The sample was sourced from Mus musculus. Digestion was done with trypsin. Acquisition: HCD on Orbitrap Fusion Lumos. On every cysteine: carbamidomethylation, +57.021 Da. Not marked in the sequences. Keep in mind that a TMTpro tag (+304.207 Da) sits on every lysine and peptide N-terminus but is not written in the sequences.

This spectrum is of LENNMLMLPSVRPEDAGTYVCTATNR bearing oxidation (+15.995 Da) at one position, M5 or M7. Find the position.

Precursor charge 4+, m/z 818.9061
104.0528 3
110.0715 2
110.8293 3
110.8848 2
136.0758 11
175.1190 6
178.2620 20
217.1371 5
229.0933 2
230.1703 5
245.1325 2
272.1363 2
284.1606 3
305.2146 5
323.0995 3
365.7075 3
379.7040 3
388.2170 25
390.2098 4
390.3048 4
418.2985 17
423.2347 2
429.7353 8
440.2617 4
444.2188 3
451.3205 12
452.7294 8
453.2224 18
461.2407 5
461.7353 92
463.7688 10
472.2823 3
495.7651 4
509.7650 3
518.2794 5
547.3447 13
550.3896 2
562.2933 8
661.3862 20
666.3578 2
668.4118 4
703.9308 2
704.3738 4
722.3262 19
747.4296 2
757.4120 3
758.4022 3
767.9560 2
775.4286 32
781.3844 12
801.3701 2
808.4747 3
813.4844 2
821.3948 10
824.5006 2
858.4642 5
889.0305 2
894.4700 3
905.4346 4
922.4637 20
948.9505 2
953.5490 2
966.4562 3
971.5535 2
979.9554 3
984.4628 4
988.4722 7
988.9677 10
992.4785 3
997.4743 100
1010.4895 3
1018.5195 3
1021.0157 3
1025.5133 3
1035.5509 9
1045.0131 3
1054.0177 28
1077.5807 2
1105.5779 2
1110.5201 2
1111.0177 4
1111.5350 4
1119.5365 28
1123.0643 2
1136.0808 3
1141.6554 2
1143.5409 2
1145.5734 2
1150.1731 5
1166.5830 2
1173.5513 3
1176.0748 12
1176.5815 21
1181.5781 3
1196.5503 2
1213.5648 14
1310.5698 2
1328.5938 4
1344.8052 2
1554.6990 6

The modification resides on M5; written in full, LENNM[Oxidation]LMLPSVRPEDAGTYVCTATNR. The ion evidence from b5+ at 922.4637, y20++ at 1119.5365 and y21++ at 1176.0748 matches a modified M5 and not a modification on M7.

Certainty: very high
Ions assigned: 175.1190: y1+, 390.2098: y3+, 562.2933: y5+, 722.3262: y6+, 821.3948: y7+, 984.4628: y8+, 1213.5648: y11+, 1328.5938: y12+, 1554.6990: y14+, 905.4346: y16++, 948.9505: y17++, 997.4743: y18++, 1054.0177: y19++, 1119.5365: y20++, 1176.0748: y21++, 418.2985: b1+, 547.3447: b2+, 661.3862: b3+, 775.4286: b4+, 922.4637: b5+, 1035.5509: b6+, 1166.5830: b7+, 272.1363: y2-NH3+, 444.2188: y4-NH3+, 966.4562: y8-H2O+, 1196.5503: y11-NH3+, 1310.5698: y12-H2O+, 988.4722: y18-H2O++, 988.9677: y18-NH3++, 1045.0131: y19-H2O++, 1110.5201: y20-H2O++, 1111.0177: y20-NH3++, 757.4120: b4-H2O+, 758.4022: b4-NH3+, 858.4642: b5-CH4SO+, 971.5535: b6-CH4SO+, 1018.5195: b6-NH3+, 1136.0808: b18-H2O++, 390.3048: a1+, 747.4296: a4+, 894.4700: a5+, 217.1371: internal LM-CO, 229.0933: internal NN, 245.1325: internal LM, 284.1606: internal PSV, 440.2617: internal PSVR, 666.3578: internal PSVRPE, 104.0528: immonium M, 136.0758: immonium Y, 305.2146: tag ion, 1176.5815: y21++ 13C